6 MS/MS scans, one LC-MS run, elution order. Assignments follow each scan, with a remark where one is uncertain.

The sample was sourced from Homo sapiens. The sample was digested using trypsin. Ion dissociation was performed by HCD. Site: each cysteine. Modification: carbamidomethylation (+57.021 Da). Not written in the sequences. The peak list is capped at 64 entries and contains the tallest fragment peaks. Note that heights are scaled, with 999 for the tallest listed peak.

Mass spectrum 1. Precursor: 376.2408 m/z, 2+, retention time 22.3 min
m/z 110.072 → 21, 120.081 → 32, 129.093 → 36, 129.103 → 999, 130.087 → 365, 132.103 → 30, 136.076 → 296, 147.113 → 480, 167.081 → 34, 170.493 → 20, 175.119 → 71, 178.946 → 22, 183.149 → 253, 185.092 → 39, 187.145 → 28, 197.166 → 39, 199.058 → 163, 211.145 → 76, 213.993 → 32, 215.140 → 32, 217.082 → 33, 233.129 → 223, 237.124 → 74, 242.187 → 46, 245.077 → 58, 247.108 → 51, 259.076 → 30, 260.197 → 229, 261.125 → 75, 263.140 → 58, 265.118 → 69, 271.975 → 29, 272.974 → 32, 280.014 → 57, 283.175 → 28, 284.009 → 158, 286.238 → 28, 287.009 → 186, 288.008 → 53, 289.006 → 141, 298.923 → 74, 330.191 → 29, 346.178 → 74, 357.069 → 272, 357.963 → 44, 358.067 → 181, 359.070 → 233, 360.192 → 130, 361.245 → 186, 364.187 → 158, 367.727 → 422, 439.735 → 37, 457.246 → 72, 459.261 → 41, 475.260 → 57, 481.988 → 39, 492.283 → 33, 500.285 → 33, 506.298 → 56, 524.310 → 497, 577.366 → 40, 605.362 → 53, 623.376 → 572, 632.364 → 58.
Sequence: KVYTLK
Reliability: near certain, 99%
Mass error: +4.1 ppm | Cleavages seen: 5 of 5 | Measured neutral mass: 750.467 Da | Stretches of unproven order: none
Marked peaks:
- y_1-18, 129.103
- y_1-17, 130.087
- Y immonium, 136.076
- y_1, 147.113
- int(TL-28), 187.145
- b_2-17, 211.145
- int(TL), 215.140
- int(YT-28), 237.124
- y_2-18, 242.187
- int(YT-18), 247.108
- y_2, 260.197
- int(VY), 263.140
- int(YT), 265.118
- int(VYT-18), 346.178
- y_3, 361.245
- int(VYT), 364.187
- prec-17^2, 367.727
- b_4-17, 475.260
- b_4, 492.283
- y_4-18, 506.298
- y_4, 524.310
- b_5, 605.362
- y_5, 623.376

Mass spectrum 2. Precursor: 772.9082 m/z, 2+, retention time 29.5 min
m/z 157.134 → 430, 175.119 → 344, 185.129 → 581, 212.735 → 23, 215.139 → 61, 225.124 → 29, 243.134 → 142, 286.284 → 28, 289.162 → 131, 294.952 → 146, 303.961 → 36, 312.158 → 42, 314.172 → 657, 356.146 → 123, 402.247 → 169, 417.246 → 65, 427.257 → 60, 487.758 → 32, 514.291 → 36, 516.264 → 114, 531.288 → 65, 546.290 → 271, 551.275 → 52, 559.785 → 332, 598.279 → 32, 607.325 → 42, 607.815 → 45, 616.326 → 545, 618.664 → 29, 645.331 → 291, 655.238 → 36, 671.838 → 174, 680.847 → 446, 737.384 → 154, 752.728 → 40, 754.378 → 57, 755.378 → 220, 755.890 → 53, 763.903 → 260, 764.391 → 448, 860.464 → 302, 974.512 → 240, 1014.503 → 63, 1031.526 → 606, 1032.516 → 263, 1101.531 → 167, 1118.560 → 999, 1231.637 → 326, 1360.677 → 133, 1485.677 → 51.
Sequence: ALELSGNSKNELNR
Reliability: near certain, 99%
Mass error: +4.1 ppm | Cleavages seen: 12 of 13 | Measured neutral mass: 1543.802 Da | Stretches of unproven order: S8-K9
Marked peaks:
- a_2, 157.134
- y_1, 175.119
- b_2, 185.129
- int(LE-28), 215.139
- int(LE-18), 225.124
- int(LE), 243.134
- y_2, 289.162
- b_3, 314.172
- y_3, 402.247
- b_4, 427.257
- y_8^2, 487.758
- b_5, 514.291
- y_9^2, 516.264
- y_4, 531.288
- y_10-17^2, 551.275
- y_10^2, 559.785
- y_11-18^2, 607.325
- y_11-17^2, 607.815
- y_11^2, 616.326
- y_5, 645.331
- y_12-18^2, 671.838
- y_12^2, 680.847
- y_13^2, 737.384
- b_8-18, 754.378
- prec-18^2, 763.903
- prec-17^2, 764.391
- y_7, 860.464
- y_8, 974.512
- y_9, 1031.526
- y_10-17, 1101.531
- y_10, 1118.560
- y_11, 1231.637
- y_12, 1360.677

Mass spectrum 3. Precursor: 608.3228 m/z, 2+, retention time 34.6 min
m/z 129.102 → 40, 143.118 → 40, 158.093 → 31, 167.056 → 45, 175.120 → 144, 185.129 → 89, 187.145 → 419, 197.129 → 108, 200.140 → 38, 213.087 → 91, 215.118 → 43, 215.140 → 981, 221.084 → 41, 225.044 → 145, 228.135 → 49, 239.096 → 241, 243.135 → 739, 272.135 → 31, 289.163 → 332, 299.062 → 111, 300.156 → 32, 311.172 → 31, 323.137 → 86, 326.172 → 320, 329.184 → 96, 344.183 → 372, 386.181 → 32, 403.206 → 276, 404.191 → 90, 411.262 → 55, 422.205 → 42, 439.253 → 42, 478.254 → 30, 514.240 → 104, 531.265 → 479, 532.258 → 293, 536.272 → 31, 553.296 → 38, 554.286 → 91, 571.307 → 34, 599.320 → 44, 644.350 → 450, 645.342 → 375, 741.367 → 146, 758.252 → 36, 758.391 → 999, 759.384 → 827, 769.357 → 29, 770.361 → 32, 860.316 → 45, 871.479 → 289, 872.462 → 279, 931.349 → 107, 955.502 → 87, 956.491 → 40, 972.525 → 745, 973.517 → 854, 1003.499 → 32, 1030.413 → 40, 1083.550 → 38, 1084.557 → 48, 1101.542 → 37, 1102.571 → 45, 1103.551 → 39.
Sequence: LETLN[Deamidated]LQNNR
Reliability: likely, 80%
Other candidates: LETLNLQ[Deamidated]NNR [long shot, 15%]
Measured neutral mass: 1214.631 Da
Marked peaks, taking the likeliest candidate:
- y_1-17, 158.093
- y_1, 175.120
- a_2, 215.140
- b_2, 243.135
- y_2-17, 272.135
- y_2, 289.163
- b_3-18, 326.172
- b_3, 344.183
- y_3-17, 386.181
- y_3, 403.206
- b_4-18, 439.253
- y_8-18^2, 478.254
- y_4-17, 514.240
- y_4, 531.265
- b_5-18, 554.286
- prec-18^2, 599.320
- y_5, 644.350
- y_6, 759.384
- y_7, 872.462
- y_8-18, 955.502
- y_8-17, 956.491
- y_8, 973.517

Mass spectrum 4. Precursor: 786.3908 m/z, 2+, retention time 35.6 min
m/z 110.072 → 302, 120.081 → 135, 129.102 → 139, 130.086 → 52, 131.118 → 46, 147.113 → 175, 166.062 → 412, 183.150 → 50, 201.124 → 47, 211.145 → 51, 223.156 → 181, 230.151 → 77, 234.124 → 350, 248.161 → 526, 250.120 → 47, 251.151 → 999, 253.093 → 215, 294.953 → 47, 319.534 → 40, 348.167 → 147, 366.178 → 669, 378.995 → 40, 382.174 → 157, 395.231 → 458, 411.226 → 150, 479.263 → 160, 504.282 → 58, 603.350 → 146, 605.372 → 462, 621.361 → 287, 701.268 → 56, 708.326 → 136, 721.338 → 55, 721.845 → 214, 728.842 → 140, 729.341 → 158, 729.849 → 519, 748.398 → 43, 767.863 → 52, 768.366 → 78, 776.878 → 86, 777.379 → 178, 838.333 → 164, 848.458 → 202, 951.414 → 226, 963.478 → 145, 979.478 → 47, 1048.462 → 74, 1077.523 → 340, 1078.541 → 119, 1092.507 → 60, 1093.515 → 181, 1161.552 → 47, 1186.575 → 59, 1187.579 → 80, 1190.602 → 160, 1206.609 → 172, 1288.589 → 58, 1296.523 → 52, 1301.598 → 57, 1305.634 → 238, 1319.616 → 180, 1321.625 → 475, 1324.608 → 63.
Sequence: IHDINDN[Deamidated]EPKFTK
Reliability: near certain, 98%
Mass error: +2.7 ppm | Cleavages seen: 9 of 12 | Measured neutral mass: 1570.767 Da | Stretches of unproven order: N7-K10
Marked peaks:
- H immonium, 110.072
- F immonium, 120.081
- y_1-18, 129.102
- y_1-17, 130.086
- y_1, 147.113
- a_2, 223.156
- y_2-18, 230.151
- y_2, 248.161
- b_2, 251.151
- int(HD), 253.093
- b_3-18, 348.167
- b_3, 366.178
- y_3, 395.231
- b_4, 479.263
- y_5-17, 603.350
- b_6, 708.326
- y_12-17^2, 721.338
- y_12^2, 729.849
- prec-18^2, 777.379
- y_8, 979.478
- y_9, 1093.515
- y_10, 1206.609
- y_11, 1321.625
- b_11, 1324.608

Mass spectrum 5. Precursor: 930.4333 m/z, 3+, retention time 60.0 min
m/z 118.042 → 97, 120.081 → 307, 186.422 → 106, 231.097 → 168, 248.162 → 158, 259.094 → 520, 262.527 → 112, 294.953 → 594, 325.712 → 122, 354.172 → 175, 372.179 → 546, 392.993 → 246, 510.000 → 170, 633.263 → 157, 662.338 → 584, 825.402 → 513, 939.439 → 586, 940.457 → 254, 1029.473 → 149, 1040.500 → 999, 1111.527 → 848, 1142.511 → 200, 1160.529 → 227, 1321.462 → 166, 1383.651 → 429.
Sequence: EEILENWNMFVGSQATNYGEDLTK at M+1
Reliability: toss-up, 60%
Other candidates: EEILENWN[Deamidated]MFVGSQATNYGEDLTK [long shot, 15%]; EEILEN[Deamidated]WNMFVGSQATNYGEDLTK [long shot, 10%]
Measured neutral mass: 2788.278 Da (M+1 peak)
Marked peaks, taking the likeliest candidate:
- F immonium, 120.081
- a_2, 231.097
- y_2, 248.162
- b_2, 259.094
- b_3-18, 354.172
- b_3, 372.179
- y_6, 662.338
- y_7, 825.402
- y_8, 939.439
- y_9, 1040.500
- y_10, 1111.527
- y_13, 1383.651

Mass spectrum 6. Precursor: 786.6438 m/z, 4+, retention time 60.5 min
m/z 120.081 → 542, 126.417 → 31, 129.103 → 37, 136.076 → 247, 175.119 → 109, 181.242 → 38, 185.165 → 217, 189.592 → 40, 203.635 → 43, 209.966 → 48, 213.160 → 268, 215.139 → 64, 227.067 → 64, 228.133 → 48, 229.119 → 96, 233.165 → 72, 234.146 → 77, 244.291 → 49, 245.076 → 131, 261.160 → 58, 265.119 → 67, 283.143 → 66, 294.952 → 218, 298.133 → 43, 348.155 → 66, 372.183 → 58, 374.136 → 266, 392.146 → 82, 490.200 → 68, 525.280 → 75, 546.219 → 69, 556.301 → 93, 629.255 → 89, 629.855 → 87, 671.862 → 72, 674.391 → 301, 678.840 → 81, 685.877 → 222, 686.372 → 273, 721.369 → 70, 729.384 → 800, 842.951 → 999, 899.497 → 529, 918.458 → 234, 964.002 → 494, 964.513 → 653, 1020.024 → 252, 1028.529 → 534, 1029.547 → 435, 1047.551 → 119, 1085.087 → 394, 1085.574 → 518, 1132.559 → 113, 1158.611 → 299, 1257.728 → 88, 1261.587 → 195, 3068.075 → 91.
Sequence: EDFATTYFLEELNLSYNRITSPQVHR
Reliability: very likely, 90%
Mass error: +3.2 ppm | Cleavages seen: 11 of 25 | Measured neutral mass: 3142.546 Da | Stretches of unproven order: E1-D2, A4-Y7, N13-L14, Y16-H25
Marked peaks:
- F immonium, 120.081
- Y immonium, 136.076
- y_1, 175.119
- int(IT), 215.139
- b_2-18, 227.067
- int(LN), 228.133
- int(FL-28), 233.165
- b_2, 245.076
- int(FL), 261.160
- int(TY), 265.119
- b_3-18, 374.136
- b_3, 392.146
- b_5-18, 546.219
- y_11^2, 685.877
- y_12^2, 729.384
- y_14^2, 842.951
- y_15^2, 899.497
- y_16^2, 964.002
- y_17-17^2, 1020.024
- y_17^2, 1028.529
- y_18^2, 1085.087
- y_19^2, 1158.611